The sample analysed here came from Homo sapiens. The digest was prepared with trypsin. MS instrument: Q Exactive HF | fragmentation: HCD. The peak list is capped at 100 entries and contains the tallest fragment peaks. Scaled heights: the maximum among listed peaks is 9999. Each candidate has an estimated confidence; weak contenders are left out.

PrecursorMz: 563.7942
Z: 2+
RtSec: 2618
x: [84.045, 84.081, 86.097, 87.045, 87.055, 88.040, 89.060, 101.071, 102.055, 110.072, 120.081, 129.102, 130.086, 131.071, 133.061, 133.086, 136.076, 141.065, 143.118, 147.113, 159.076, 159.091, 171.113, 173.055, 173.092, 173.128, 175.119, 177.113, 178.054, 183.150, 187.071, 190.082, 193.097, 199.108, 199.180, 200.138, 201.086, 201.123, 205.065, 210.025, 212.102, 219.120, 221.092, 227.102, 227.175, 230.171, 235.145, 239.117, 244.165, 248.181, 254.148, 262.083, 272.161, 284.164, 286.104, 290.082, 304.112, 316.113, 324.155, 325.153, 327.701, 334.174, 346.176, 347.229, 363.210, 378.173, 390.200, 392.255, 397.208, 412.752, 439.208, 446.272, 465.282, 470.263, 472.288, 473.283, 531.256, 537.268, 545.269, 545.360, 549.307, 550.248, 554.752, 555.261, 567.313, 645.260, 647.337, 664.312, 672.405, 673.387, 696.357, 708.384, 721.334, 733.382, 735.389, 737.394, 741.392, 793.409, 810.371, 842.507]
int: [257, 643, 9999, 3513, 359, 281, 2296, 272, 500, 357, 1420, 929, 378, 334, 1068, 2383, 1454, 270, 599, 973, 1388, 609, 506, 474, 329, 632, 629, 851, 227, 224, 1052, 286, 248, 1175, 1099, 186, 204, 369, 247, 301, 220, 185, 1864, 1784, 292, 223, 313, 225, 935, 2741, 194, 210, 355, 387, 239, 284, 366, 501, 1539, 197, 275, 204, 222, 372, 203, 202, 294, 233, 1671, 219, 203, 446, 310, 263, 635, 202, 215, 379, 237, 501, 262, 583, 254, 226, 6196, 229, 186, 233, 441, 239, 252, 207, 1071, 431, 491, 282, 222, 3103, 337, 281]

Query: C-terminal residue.
K, that is, lysine.

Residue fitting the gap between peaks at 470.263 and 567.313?
Peak-to-peak difference 97.050; matches proline (P), residue mass 97.053.

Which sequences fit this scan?
YGIPEPPEPK - 0.99

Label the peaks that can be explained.
84.05	immonium E-H2O
84.08	immonium K-NH3
86.10	immonium L/I
102.06	immonium E
129.10	y1-H2O
130.09	y1-NH3
136.08	immonium Y
147.11	y1
193.10	a2
221.09	b2
244.17	y2
284.16	y5 2+
324.16	internal PEP
334.17	b3
397.21	y7 2+
470.26	y4
549.31	y5-H2O
550.25	internal PEPPE
567.31	y5
696.36	y6
793.41	y7